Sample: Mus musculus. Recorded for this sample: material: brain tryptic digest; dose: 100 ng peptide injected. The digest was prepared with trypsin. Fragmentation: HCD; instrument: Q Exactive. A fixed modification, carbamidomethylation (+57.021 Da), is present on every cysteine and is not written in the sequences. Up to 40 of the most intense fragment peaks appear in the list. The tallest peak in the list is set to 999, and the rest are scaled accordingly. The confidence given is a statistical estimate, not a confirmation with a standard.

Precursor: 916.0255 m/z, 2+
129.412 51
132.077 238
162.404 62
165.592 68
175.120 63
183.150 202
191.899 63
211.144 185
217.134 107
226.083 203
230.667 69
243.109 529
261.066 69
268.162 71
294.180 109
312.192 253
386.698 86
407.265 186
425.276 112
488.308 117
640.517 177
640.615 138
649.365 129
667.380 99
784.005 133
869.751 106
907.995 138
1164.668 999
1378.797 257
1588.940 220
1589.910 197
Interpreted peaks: 488.308 y4; 1164.668 y10; 1378.797 y12; 1588.940 y14; 243.109 b2; 667.380 b6; 226.083 b2-17; 649.365 b6-18; 183.150 internal PL-28; 211.144 internal PL; 294.180 internal PLT-18; 312.192 internal PLT; 425.276 internal PLTL
Best hit: NQPLTLPAVFVYIEVK (confidence 90%)
Mods: none
Chemical formula: C88H139N19O23
Monoisotopic mass: 1830.0291 Da
Intensity explained: 63%
Bond coverage: 4 of 15
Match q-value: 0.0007
Order taken from the database: N1-Q2, P3-L4, T5-L6, P7-Y12, I13-K16